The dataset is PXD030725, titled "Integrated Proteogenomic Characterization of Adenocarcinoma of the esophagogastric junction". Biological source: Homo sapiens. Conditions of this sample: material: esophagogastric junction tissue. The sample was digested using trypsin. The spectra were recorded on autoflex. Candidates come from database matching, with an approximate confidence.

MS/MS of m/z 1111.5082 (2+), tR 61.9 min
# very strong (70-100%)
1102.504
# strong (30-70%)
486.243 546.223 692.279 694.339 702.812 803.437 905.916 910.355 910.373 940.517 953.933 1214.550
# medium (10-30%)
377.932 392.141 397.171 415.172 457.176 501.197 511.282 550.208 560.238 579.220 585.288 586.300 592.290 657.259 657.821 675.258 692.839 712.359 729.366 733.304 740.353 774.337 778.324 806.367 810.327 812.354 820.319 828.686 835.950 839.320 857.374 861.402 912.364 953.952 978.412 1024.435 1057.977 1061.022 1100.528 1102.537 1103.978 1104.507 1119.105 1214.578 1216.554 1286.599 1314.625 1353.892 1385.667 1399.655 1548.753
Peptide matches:
* EADVMEYAVNC(+57.02)HVITWER - firm
Modifications: carbamidomethylation on C11
Elemental formula: C96H144N26O31S2
Calculated mass: 2220.9932 Da
Bond coverage: 9 of 17
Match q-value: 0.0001
Protein match: Phosphatidylserine synthase 1 (PTDSS1, P48651)
Protein's organism: Homo sapiens
Residues the ladder does not order: E1-D3, V4-M5, A8-V9, V13-E17
Matched peaks: {"b4-H2O": 397.17, "b5": 546.22, "b6-H2O": 657.26, "b6": 675.26, "y11 2+": 692.84, "y6": 803.44, "b7-H2O": 820.32, "y7": 940.52, "y15 2+": 953.95, "b17 2+": 1024.44, "y8": 1100.53, "precursor-H2O 2+": 1102.50, "y9": 1214.58}